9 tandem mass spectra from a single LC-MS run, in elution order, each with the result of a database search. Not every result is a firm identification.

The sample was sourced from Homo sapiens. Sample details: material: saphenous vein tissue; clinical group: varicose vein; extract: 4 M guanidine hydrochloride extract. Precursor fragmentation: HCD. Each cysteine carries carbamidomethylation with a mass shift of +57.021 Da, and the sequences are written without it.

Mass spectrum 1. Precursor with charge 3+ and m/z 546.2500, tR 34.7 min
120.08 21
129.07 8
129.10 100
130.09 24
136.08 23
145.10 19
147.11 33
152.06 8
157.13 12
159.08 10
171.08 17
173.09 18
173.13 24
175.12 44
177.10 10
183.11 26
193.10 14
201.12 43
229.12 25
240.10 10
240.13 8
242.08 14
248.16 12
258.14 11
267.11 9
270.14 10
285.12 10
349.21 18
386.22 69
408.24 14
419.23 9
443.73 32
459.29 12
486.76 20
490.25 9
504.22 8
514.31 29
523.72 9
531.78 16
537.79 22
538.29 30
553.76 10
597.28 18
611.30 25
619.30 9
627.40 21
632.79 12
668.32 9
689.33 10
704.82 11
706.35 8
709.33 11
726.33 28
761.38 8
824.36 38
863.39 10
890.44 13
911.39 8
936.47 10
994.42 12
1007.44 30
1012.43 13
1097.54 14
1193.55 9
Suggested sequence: LDGSASVGSHN[+0.9840]FDTTK
Estimated probability: 90%
Interpreted peaks: Imm-F 120.08, y1-H2O 129.10, y1-NH3 130.09, y1 147.11, a2 201.12, b2 229.12, y2 248.16, a3 258.14, y3 349.21, y9^2 504.22, y10^2 553.76, y11^2 597.28, y5 611.30, y12^2 632.79, y14^2 704.82, y6 726.33, y7 863.39, y9 1007.44, y11 1193.55

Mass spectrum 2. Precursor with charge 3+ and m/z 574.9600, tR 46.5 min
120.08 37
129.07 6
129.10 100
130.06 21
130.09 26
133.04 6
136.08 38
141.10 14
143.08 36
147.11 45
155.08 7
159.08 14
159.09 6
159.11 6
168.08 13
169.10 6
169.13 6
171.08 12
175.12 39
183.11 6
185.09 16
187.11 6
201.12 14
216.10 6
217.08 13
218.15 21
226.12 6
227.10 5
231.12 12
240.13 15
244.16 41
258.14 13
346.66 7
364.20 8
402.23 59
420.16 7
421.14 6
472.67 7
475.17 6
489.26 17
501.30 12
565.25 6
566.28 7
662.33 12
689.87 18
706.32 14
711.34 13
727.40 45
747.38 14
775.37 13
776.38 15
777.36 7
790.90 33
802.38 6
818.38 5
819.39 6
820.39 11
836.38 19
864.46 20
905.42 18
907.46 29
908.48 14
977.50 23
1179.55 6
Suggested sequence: [+43.0058]-VSDGSLEKHPEVPSAK
Estimated probability: 99%
Interpreted peaks: y1-H2O 129.10, y1-NH3 130.09, b1 143.08, y1 147.11, y2-NH3 201.12, y2 218.15, internal-GSL-H2O 240.13, internal-GSL 258.14, y7^2 364.20, y4 402.23, y5 501.30, y13^2 689.87, y7 727.40, y14^2 747.38, y15^2 790.90, y8 864.46

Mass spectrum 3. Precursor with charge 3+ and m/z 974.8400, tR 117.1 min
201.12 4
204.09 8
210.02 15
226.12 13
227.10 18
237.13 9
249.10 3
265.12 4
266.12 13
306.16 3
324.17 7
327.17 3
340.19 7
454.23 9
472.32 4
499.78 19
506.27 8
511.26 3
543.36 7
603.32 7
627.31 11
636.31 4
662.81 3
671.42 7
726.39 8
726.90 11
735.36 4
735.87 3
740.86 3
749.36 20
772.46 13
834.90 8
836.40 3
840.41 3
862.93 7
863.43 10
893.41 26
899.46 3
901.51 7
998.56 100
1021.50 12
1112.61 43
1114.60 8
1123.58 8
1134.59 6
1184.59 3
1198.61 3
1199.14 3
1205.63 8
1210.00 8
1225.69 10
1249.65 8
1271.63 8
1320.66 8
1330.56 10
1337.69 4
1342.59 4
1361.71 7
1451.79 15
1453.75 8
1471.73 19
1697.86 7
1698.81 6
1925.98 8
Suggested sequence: LSPQTSERPTLSSSPEINPETQAALIR
Estimated probability: 90%
Interpreted peaks: b2 201.12, internal-PQ 226.12, internal-PE 227.10, internal-PQT 327.17, internal-PEI 340.19, internal-PEIN 454.23, y4 472.32, y9^2 499.78, y5 543.36, y6 671.42, y13^2 726.39, y13^2 isotope 726.90, y7 772.46, b16-H2O^2 840.41, b8 899.46, y8 901.51, y9 998.56, y10 1112.61, y22^2 1198.61, y11 1225.69, y12-NH3 1337.69, y25^2 1361.71, y13 1451.79, b14-H2O 1453.75, b14 1471.73, b16 1697.86

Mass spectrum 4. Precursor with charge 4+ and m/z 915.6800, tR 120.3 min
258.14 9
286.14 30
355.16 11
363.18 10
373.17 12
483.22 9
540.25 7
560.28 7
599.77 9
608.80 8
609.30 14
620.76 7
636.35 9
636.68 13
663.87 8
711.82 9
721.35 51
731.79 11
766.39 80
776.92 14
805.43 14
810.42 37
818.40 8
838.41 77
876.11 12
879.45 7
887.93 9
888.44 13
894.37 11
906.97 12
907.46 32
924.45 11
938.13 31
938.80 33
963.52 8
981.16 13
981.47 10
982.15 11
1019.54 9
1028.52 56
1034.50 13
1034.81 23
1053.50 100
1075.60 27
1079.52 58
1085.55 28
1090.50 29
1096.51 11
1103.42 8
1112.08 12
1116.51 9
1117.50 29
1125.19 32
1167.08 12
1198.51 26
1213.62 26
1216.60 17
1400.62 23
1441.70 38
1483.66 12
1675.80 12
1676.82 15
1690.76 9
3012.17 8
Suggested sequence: GDLSQGCESTGPHYNPLAVPHPQHPGDFGNFAVR with an M+1 precursor
Estimated probability: 90%
Interpreted peaks: a3 258.14, b3 286.14, b4-H2O 355.16, internal-HPQ 363.18, b4 373.17, b5-H2O 483.22, y11^2 608.80, y11^2 isotope 609.30, y13^2 721.35, y7 810.42, y15^2 838.41, y16^2 887.93, y16^2 isotope 888.44, y26^3 938.13, y27^3 981.16, y19^2 1028.52, y28^3 1034.50, y29^3 1053.50, y10 1079.52, y20^2 1085.55, y31^3 1125.19, y21^2 1167.08, y11 1216.60, y13 1441.70, y15 1675.80, y15 isotope 1676.82

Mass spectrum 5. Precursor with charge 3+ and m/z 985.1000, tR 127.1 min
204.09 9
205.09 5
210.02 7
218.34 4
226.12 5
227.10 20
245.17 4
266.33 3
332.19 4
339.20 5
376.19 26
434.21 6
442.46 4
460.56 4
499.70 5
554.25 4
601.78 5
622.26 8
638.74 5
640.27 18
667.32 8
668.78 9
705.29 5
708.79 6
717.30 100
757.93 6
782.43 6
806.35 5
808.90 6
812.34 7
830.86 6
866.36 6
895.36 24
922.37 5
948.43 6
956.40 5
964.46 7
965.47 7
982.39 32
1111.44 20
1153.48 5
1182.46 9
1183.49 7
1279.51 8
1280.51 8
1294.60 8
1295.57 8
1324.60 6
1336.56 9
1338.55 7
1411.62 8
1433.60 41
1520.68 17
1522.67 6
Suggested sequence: LGPAPACPEAWGSPEPGPAESSADMDGSGR
Estimated probability: 90%
Interpreted peaks: internal-GPA 226.12, internal-PE 227.10, b4 339.20, y4 376.19, y6 622.26, y13^2 640.27, b7 667.32, y14^2 668.78, y15-NH3^2 708.79, y15^2 717.30, y9 895.36, b10 964.46, b10 isotope 965.47, y10 982.39, y11 1111.44, y12 1182.46, y13 1279.51, y13 isotope 1280.51, b13 1294.60, y14 1336.56, y29-H2O^2 1411.62, y15 1433.60, b15 1520.68

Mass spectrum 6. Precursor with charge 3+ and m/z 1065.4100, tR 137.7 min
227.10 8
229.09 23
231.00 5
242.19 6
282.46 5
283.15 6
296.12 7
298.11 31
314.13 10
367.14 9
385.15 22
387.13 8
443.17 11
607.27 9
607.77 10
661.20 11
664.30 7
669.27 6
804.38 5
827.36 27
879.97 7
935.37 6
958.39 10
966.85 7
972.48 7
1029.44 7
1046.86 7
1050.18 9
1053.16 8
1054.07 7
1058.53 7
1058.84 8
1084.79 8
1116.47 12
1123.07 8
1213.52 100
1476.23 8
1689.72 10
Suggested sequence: [+43.0058]-GQSSPNCAPECNCPESYPSAMYCDELK
Estimated probability: 90%
Interpreted peaks: internal-PE 227.10, b2 229.09, y2-H2O 242.19, internal-PES-H2O 296.12, b3-H2O 298.11, internal-PES 314.13, b4-H2O 385.15, internal-PEC 387.13, internal-PNCA 443.17, y10^2 607.27, y10^2 isotope 607.77, y5 664.30, internal-PNCAPE 669.27, y6 827.36, y7 958.39, y8 1029.44, y9 1116.47, y10 1213.52, y14 1689.72

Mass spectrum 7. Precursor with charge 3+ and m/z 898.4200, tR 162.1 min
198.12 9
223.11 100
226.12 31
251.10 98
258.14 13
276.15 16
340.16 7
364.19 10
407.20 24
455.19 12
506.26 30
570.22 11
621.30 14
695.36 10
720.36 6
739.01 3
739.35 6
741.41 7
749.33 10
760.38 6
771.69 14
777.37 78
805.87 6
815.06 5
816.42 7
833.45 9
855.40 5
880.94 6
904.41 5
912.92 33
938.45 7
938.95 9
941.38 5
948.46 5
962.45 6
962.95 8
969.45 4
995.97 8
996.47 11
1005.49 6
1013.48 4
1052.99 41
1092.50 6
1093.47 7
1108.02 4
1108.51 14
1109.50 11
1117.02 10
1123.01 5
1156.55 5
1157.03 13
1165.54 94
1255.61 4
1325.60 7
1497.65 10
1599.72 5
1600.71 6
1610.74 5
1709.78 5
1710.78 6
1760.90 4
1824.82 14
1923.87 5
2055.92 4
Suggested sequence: SYIPQNDDELELRDGDIVDVMEK
Estimated probability: 90%
Interpreted peaks: internal-PQ-CO 198.12, a2 223.11, internal-PQ 226.12, b2 251.10, y2-H2O 258.14, y2 276.15, internal-PQN 340.16, b3 364.19, y3 407.20, internal-PQND 455.19, y4 506.26, internal-PQNDD 570.22, y5 621.30, y12^2 695.36, y6 720.36, y20^3 777.37, y21^3 815.06, y14^2 816.42, y7 833.45, y15^2 880.94, y16^2 938.45, y16^2 isotope 938.95, y17^2 995.97, y17^2 isotope 996.47, y9 1005.49, y18^2 1052.99, y19-H2O^2 1108.02, y19-NH3^2 1108.51, y19^2 1117.02, y20-H2O^2 1156.55, y20-NH3^2 1157.03, y20^2 1165.54

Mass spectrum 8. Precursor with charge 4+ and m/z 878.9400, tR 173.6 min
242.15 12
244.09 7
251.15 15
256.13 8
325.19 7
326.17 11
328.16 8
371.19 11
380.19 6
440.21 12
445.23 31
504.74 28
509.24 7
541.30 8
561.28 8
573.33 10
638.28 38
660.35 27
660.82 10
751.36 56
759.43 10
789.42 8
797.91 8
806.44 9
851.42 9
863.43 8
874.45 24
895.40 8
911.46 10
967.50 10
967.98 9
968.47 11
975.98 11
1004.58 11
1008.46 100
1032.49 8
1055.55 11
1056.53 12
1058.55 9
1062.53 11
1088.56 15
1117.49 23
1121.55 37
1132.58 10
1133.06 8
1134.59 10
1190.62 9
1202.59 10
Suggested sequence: LHEEEIQELQAQ[+0.9840]IQEQHVQIDVDVSKPDLT
Estimated probability: 30%
Other possibilities: LHEEEIQELQAQIQ[+0.9840]EQHVQIDVDVSKPDLT (confidence 20%); LHEEEIQELQAQIQEQ[+0.9840]HVQIDVDVSKPDLT (confidence 20%); LHEEEIQELQAQIQEQHVQ[+0.9840]IDVDVSKPDLT (confidence 20%)
The site of the modification is ambiguous.
Interpreted peaks (best match): internal-IQ 242.15, b2 251.15, internal-PDL 326.17, internal-EIQ 371.19, b3 380.19, b7^2 440.21, y4 445.23, b8^2 504.74, b4 509.24, b9^2 561.28, y5 573.33, b5 638.28, y6 660.35, b11^2 660.82, b6 751.36, y7 759.43, y8 874.45, y17-NH3^2 967.50, y17^2 975.98, b8 1008.46, y10 1088.56, b9 1121.55, y20^2 1132.58

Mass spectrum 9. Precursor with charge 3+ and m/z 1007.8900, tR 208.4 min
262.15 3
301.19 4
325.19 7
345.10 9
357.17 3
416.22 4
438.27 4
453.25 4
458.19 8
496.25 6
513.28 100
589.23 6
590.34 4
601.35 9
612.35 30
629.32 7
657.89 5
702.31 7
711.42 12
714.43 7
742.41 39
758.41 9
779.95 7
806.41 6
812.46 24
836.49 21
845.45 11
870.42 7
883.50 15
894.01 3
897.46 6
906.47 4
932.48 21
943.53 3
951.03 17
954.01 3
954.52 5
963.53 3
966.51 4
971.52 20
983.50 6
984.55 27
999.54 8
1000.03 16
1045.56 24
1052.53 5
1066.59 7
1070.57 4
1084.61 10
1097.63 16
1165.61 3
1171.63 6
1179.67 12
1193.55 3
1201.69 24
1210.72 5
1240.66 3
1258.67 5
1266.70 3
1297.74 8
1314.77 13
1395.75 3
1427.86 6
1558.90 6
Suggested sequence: KVGSAADIPINISETDLSLLTATVVPPSGR
Estimated probability: 99%
Interpreted peaks: internal-PIN 325.19, y4 416.22, internal-IPIN 438.27, y5-NH3 496.25, y5 513.28, b12^2 590.34, y6 612.35, b7 629.32, y7 711.42, b8 742.41, b16^2 806.41, y8 812.46, y9 883.50, b18-H2O^2 897.46, b18^2 906.47, b19-H2O^2 954.01, y10 984.55, b11 1066.59, y11 1097.63, b12 1179.67, y12 1210.72, b13 1266.70, y13 1297.74, b14 1395.75